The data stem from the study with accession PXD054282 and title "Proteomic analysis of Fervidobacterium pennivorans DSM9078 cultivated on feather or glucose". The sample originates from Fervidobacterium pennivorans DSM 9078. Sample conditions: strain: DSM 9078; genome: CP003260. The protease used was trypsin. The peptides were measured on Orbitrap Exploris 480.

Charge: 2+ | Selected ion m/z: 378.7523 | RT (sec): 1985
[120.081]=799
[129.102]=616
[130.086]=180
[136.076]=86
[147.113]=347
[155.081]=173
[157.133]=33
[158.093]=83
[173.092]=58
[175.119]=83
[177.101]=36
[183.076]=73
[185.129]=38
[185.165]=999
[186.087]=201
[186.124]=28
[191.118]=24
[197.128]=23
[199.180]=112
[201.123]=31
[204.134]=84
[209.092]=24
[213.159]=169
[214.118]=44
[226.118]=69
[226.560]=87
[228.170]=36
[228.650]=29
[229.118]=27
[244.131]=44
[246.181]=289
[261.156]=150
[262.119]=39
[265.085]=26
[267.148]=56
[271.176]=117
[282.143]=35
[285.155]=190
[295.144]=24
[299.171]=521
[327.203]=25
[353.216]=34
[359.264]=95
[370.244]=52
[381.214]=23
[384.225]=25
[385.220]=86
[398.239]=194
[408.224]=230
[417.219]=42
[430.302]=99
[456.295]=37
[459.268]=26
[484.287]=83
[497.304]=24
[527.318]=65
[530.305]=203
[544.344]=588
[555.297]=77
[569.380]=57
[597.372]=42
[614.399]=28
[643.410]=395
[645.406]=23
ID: LVNALVK - 50% / IVNALVK - 50%
Observed mass: 755.490 Da
Peak labels for the leading candidate:
- 129.102: y1-H2O
- 130.086: y1-NH3
- 147.113: y1
- 157.133: internal AL-CO
- 158.093: internal NA-CO
- 185.129: internal AL
- 185.165: a2
- 186.087: internal NA
- 186.124: internal VN-CO
- 213.159: b2
- 214.118: internal VN
- 228.170: y2-H2O
- 246.181: y2
- 285.155: internal VNA
- 299.171: internal NAL
- 327.203: b3
- 359.264: y3
- 370.244: a4
- 381.214: b4-NH3
- 398.239: b4
- 430.302: y4
- 527.318: y5-NH3
- 544.344: y5
- 643.410: y6